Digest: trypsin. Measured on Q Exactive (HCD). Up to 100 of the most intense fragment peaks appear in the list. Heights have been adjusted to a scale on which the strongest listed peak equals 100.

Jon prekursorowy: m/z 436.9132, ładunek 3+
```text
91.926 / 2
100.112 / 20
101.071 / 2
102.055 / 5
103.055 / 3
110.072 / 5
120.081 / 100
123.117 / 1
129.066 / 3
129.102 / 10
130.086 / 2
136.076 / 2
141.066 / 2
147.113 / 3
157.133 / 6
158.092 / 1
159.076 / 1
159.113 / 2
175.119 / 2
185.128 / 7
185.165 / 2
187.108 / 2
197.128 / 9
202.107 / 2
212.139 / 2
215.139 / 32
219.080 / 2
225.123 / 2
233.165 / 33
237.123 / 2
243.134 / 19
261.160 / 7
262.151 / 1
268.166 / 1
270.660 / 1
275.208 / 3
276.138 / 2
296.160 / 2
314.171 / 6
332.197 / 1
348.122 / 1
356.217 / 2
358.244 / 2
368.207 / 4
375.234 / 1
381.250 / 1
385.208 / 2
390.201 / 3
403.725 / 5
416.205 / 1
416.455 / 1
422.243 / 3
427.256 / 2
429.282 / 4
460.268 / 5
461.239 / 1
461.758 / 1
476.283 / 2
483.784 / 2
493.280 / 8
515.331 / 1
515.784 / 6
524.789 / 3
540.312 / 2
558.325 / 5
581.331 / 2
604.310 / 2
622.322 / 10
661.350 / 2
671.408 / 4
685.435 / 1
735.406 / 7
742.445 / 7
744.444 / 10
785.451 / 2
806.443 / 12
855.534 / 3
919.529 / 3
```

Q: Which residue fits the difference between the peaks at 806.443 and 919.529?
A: The match is leucine or isoleucine (L/I): gap 113.086, residue mass 113.084.

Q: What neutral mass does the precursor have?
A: Multiplying (m/z − 1.00728) by 3 gives a neutral mass of 1307.718 Da.

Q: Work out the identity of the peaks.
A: Imm-E = 102.055, Imm-F = 120.081, y1-H2O = 129.102, y1-NH3 = 130.086, y1 = 147.113, internal IA-CO = 157.133, internal IA = 185.128, internal LE-CO = 215.139, internal AM[+15.9949] = 219.080, internal LE-H2O = 225.123, a2 = 233.165, internal LE = 243.134, b2 = 261.160, y2 = 275.208, internal M[+15.9949]K = 276.138, internal EIA-H2O = 296.160, internal EIA = 314.171, internal EAM[+15.9949] = 348.122, internal LEI = 356.217, y3-CH4SO = 358.244, y6++ = 368.207, internal ALEA = 385.208, b3 = 390.201, y7++ = 403.725, y3 = 422.243, internal LEIA = 427.256, y4-CH4SO = 429.282, y8++ = 460.268, y4 = 493.280, y9-H2O++ = 515.784, y9++ = 524.789, y5-CH4SO = 558.325, y10++ = 581.331, y5-H2O = 604.310, y5 = 622.322, y6-CH4SO = 671.408, y6 = 735.406, y7-CH4SO = 742.445, y7 = 806.443, y8-CH4SO = 855.534, y8 = 919.529

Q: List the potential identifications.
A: {"FLEIALEAM[+15.9949]KK": 0.99}